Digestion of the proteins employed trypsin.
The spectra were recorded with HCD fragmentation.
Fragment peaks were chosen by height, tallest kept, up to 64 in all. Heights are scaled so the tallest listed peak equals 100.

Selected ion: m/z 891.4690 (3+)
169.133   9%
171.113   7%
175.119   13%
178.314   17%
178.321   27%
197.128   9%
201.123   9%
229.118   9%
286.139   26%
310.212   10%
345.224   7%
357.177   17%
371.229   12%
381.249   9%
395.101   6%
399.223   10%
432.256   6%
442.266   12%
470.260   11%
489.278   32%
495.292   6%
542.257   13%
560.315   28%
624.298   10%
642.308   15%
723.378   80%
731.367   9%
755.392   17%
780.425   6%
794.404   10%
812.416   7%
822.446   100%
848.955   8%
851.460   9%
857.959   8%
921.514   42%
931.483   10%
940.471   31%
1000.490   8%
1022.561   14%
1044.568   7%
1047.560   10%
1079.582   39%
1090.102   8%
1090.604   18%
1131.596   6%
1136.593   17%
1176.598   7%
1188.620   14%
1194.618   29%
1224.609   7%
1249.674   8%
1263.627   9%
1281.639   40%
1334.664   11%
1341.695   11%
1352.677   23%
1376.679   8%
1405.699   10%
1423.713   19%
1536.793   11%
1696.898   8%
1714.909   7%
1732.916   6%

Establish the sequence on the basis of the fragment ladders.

Precursor at m/z 891.4690 and 3+, hence neutral mass 2671.385 Da.

Reading the y ions from the C-terminus, with water plus a proton (19.018) as the start:
y1 175.119: +156.101 = R
y3 345.224: +170.105 = a gap that could be A + V, or G + L/I
y4 432.256: +87.032 = S
y5 489.278: +57.022 = G
y6 560.315: +71.037 = A
y7 723.378: +163.063 = Y
y8 822.446: +99.068 = V
y9 921.514: +99.068 = V
y10 1022.561: +101.047 = T
y11 1079.582: +57.021 = G
y12 1194.618: +115.036 = D
y13 1281.639: +87.021 = S
y14 1352.677: +71.038 = A
y15 1423.713: +71.036 = A
y16 1536.793: +113.080 = L/I
y18 1732.916: +196.123 = a gap that could be P + V
From the last y ion up to MH+: 939.48 = a gap of unknown composition

Beginning at a proton (1.007), read the b ions from the N-terminus:
b2 171.113: +170.106 = a gap that could be A + V, or G + L/I
b3 286.139: +115.026 = D
b4 399.223: +113.084 = L/I
b5 470.260: +71.037 = A
b7 642.308: +172.048 = a gap that could be D + G
b8 755.392: +113.084 = L/I
b9 812.416: +57.024 = G
b10 940.471: +128.055 = Q
b12 1136.593: +196.122 = a gap that could be P + V
b13 1249.674: +113.081 = L/I

Sequence with mass gaps: [gap 170.106]DLA[gap 172.048]LGQ[gap 196.122]LAASDGTVVYAGS[gap 170.105]R. I and L are not distinguished.

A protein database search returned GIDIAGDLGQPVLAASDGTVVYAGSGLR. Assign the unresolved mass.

Gap 170.106 -> GI (170.106)
Gap 172.048 -> GD (172.048)
Gap 196.122 -> PV (196.121)
Gap 170.105 -> GL (170.106)
Total: 2671.382 Da calculated, 2671.385 Da from the precursor.

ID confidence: 0.99
Fragment ions: 169.133: int(PV-CO), 171.113: b2+, 175.119: y1+, 197.128: int(PV), 201.123: int(TV), 229.118: int(ID), 286.139: b3+, 310.212: int(PVL), 345.224: y3+, 357.177: int(DIAG), 371.229: a4+, 381.249: int(PVLA), 399.223: b4+, 432.256: y4+, 442.266: a5+, 470.260: b5+, 489.278: y5+, 560.315: y6+, 624.298: b7-H2O+, 642.308: b7+, 723.378: y7+, 755.392: b8+, 794.404: b9-H2O+, 812.416: b9+, 822.446: y8+, 857.959: y18-H2O++, 921.514: y9+, 940.471: b10+, 1022.561: y10+, 1079.582: y11+, 1136.593: b12+, 1176.598: y12-H2O+, 1194.618: y12+, 1249.674: b13+, 1263.627: y13-H2O+, 1281.639: y13+, 1334.664: y14-H2O+, 1352.677: y14+, 1405.699: y15-H2O+, 1423.713: y15+, 1536.793: y16+, 1714.909: y18-H2O+, 1732.916: y18+